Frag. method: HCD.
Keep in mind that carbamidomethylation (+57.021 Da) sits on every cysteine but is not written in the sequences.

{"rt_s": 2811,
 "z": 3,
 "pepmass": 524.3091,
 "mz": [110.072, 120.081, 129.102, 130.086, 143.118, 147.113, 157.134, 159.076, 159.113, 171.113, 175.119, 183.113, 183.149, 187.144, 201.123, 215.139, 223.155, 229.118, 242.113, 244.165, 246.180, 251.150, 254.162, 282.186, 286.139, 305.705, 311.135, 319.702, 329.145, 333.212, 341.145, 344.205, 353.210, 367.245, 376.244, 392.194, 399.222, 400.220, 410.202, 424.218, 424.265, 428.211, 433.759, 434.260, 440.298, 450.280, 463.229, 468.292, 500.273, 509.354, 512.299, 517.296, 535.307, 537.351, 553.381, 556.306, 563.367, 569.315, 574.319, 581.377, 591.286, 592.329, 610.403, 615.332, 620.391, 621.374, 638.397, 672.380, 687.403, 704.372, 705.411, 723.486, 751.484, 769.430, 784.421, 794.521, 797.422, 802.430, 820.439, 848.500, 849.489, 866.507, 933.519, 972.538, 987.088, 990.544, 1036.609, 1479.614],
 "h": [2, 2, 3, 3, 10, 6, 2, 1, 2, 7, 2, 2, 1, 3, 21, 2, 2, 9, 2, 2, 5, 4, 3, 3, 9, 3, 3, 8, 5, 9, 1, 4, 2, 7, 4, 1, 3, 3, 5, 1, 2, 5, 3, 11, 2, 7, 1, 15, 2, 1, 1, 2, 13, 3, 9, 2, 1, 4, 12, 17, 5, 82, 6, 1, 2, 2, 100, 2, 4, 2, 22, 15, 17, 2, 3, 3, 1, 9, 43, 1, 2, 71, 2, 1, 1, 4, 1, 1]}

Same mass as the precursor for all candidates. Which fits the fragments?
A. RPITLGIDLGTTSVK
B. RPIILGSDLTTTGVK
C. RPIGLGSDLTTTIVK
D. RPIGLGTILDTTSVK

A, RPITLGIDLGTTSVK.

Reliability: almost certain
Matched peaks:
147.113 → y1
246.180 → y2
333.212 → y3
434.260 → y4
535.307 → y5
592.329 → y6
705.411 → y7
353.210 → y7 2+
820.439 → y8
933.519 → y9
990.544 → y10
254.162 → b2
367.245 → b3
468.292 → b4
581.377 → b5
638.397 → b6
319.702 → b6 2+
751.484 → b7
376.244 → b7 2+
866.507 → b8
433.759 → b8 2+
1036.609 → b10
129.102 → y1-H2O
130.086 → y1-NH3
517.296 → y5-H2O
574.319 → y6-H2O
687.403 → y7-H2O
344.205 → y7-H2O 2+
802.430 → y8-H2O
972.538 → y10-H2O
175.119 → b3-H2O 2+
450.280 → b4-H2O
563.367 → b5-H2O
282.186 → b5-H2O 2+
620.391 → b6-H2O
621.374 → b6-NH3
848.500 → b8-H2O
849.489 → b8-NH3
440.298 → a4
553.381 → a5
610.403 → a6
723.486 → a7
143.118 → internal LG-CO
159.076 → internal GT
171.113 → internal LG
187.144 → internal IT-CO
201.123 → internal ID-CO
215.139 → internal IT
229.118 → internal ID
286.139 → internal GID
399.222 → internal LGID